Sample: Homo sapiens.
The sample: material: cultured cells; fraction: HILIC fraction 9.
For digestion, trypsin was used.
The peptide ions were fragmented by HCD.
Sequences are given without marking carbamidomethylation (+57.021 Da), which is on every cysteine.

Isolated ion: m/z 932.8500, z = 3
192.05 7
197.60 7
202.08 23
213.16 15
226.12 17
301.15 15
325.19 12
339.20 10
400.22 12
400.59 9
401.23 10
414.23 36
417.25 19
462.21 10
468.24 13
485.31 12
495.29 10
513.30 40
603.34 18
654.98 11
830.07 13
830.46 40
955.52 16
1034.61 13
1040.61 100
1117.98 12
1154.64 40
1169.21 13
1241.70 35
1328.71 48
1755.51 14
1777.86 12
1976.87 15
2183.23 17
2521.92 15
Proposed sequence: IVSNVPQLEFLNLSSNPLNLSVLER isolated at M+1 - 90%
PTMs: none
Calculated mass: 2794.5229 Da
Explained intensity: 73%
Backbone bonds with an ion: 10 of 24
Taxon: Homo sapiens
Precursor neutral mass: 2795.528 Da (M+1 peak)
Residues the ladder does not order: I1-V2, S3-N4, P6-L13, P17-L18, N19-L20, S21-V22, L23-R25
Ions assigned: 202.08 = internal-SN | 213.16 = b2 | 226.12 = internal-PQ | 301.15 = internal-VSN | 325.19 = internal-VPQ | 339.20 = internal-PQL | 400.22 = y3-NH3 | 414.23 = b4 | 417.25 = y3 | 468.24 = internal-PQLE | 485.31 = a5 | 495.29 = b5-H2O | 513.30 = b5 | 603.34 = y5 | 830.46 = y7 | 1040.61 = y9 | 1154.64 = y10 | 1241.70 = y11 | 1328.71 = y12